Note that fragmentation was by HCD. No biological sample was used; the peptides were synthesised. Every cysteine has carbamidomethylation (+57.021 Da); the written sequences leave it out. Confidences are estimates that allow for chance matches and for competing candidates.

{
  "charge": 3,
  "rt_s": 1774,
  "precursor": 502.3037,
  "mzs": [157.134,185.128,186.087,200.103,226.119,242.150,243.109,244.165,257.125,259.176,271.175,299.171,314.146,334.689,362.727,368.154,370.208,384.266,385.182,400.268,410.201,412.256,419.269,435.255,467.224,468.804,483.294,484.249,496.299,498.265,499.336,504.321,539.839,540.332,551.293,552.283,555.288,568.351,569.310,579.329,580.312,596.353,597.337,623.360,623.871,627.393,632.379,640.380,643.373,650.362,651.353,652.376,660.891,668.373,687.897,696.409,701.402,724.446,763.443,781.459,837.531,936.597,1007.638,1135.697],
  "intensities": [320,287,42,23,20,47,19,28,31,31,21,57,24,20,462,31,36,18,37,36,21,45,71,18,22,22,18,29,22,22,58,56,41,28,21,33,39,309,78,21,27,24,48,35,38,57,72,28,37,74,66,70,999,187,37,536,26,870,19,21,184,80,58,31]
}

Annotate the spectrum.
244.165 is y_2, 400.268 is y_3, 499.336 is y_4, 627.393 is y_5, 724.446 is y_6, 362.727 is y_6^2+, 837.531 is y_7, 419.269 is y_7^2+, 936.597 is y_8, 468.804 is y_8^2+, 1007.638 is y_9, 504.321 is y_9^2+, 539.839 is y_10^2+, 1135.697 is y_11, 568.351 is y_11^2+, 632.379 is y_12^2+, 660.891 is y_13^2+, 696.409 is y_14^2+, 185.128 is b_2, 242.150 is b_3, 370.208 is b_4, 498.265 is b_6, 668.373 is b_8, 781.459 is b_9, 623.871 is y_12-17^2+, 652.376 is y_13-17^2+, 687.897 is y_14-17^2+, 410.201 is b_5-17, 551.293 is b_7-18, 552.283 is b_7-17, 650.362 is b_8-18, 651.353 is b_8-17, 763.443 is b_9-18, 157.134 is a_2, 640.380 is a_8, 496.299 is precursor-18^3+, 186.087 is int. GQ, 200.103 is int. GAA, 226.119 is int. PQ, 243.109 is int. GQG, 257.125 is int. AGQ, 299.171 is int. GAAV, 314.146 is int. AGQG

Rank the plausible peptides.
LAGQGAAVLPQVRPK
ID confidence: near certain

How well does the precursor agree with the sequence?
The calculated value is m/z 502.3035, and the resulting error is +0.5 ppm.

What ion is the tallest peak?
Ion y_13^2+ is the peak at m/z 660.891: the last 13 residues (GQGAAVLPQVRPK), charge 2+.